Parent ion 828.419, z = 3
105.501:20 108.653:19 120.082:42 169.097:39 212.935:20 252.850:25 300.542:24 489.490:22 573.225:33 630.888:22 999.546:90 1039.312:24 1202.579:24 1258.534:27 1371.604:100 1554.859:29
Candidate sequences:
#1 [-17.0265]-QADELRFNEDGLIPAIVQDAASK 0.60
Neutral mass: 2482.235 Da
Assigned peaks: 999.55 (y10); 1258.53 (b11); 1371.60 (b12); 169.10 (PA internal); 120.08 (imm. F)

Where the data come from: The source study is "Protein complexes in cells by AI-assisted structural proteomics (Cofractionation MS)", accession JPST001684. The biological source of the sample is Bacillus subtilis subsp. subtilis str. 168. Sample conditions: strain: 168. The proteins underwent trypsin digestion. The experiment used Q Exactive as its mass spectrometer.